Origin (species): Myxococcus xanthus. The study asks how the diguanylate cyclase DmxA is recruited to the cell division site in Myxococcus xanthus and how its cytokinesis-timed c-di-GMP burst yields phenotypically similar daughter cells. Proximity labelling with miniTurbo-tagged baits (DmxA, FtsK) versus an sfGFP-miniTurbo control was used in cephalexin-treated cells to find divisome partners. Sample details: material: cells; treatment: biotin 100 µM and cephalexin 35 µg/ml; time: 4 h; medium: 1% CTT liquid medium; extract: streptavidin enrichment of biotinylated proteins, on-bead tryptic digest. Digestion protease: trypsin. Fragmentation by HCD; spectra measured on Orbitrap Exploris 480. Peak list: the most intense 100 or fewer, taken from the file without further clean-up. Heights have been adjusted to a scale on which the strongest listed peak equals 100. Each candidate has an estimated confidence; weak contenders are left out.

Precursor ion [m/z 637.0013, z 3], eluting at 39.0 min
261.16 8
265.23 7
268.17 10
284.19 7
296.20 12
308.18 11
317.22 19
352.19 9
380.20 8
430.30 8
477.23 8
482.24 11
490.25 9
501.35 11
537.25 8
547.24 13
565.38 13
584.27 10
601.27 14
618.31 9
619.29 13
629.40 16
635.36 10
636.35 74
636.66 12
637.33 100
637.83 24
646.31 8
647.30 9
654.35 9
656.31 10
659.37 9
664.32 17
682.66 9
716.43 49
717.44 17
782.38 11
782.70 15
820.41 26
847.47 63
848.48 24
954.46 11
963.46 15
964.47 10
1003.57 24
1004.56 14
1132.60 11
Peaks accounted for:
- y3, 317.22
- y4, 430.30
- y5, 501.35
- b5-H2O, 547.24
- y6, 629.40
- b6-H2O, 646.31
- b6-NH3, 647.30
- b6, 664.32
- y7, 716.43
- y7 isotope, 717.44
- y8, 847.47
- b9, 963.46
- b9 isotope, 964.47
- y10, 1003.57
- y11, 1132.60
Sequences that fit:
#1 AQMSFVLEGVMSQALVAK | secure, 99%
Elemental formula: C84H141N21O25S2 | Precursor mass error: -1.5 ppm | Matched intensity: 35% | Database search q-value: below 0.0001